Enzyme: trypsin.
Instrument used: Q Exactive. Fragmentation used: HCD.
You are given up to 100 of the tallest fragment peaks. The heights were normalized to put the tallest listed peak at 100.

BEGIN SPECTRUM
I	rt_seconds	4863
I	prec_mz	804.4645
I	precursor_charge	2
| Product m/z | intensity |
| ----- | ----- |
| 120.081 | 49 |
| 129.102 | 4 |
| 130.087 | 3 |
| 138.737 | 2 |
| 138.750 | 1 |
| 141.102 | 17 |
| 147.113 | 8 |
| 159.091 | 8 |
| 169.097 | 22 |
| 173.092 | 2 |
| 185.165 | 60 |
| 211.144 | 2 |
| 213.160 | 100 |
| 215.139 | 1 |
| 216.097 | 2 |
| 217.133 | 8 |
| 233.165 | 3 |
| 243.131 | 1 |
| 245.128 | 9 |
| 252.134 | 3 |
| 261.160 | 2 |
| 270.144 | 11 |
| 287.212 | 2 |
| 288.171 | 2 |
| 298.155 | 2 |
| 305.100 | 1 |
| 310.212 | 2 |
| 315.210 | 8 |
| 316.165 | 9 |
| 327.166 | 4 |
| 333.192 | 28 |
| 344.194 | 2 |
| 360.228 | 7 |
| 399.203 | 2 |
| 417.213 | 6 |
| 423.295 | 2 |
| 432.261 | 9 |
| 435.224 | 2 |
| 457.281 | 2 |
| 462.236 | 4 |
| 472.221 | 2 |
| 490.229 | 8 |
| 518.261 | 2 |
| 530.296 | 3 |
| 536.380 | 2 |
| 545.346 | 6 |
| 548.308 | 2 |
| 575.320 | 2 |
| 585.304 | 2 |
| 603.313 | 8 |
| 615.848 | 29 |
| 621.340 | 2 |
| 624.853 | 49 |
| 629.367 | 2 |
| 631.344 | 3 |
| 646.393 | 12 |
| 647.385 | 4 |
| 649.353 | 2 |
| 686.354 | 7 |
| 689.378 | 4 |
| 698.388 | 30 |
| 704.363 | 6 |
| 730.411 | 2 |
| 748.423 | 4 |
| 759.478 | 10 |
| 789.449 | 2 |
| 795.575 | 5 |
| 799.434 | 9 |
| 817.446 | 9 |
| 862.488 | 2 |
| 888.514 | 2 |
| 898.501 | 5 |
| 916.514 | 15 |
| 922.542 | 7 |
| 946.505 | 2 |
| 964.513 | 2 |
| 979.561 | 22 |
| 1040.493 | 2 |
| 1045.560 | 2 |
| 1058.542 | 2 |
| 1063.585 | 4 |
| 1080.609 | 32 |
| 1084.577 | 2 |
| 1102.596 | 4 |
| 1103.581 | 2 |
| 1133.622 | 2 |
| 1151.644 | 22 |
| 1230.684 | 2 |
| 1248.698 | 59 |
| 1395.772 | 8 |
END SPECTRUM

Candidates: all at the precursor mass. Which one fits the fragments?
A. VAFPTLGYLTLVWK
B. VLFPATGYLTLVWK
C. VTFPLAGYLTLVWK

Select B (VLFPATGYLTLVWK).

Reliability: 0.99
Matched peaks: b2 at 213.160 | a2 at 185.165 | y11 at 1248.698 | y11²⁺ at 624.853 | immonium F at 120.081 | y9 at 1080.609 | y12²⁺ at 698.388 | y11-H2O²⁺ at 615.848 | y2 at 333.192 | y10 at 1151.644 | PA internal at 169.097 | y8 at 979.561 | PA-CO internal at 141.102 | y5 at 646.393 | PAT internal at 270.144 | y6 at 759.478 | FP internal at 245.128 | y2-NH3 at 316.165 | y3 at 432.261 | immonium W at 159.091 | FP-CO internal at 217.133 | PATGYL internal at 603.313 | y12 at 1395.772 | PATGY internal at 490.229 | y1 at 147.113 | b3 at 360.228 | y7 at 922.542 | y4 at 545.346 | FPAT internal at 417.213 | PATG internal at 327.166 | b10 at 1063.585 | y12-H2O²⁺ at 689.378 | y1-H2O at 129.102 | LF-CO internal at 233.165 | y1-NH3 at 130.087 | PAT-H2O internal at 252.134 | b6 at 629.367 | y11-H2O at 1230.684 | AT internal at 173.092 | TGYL internal at 435.224 | b4 at 457.281 | LF internal at 261.160 | LT internal at 215.139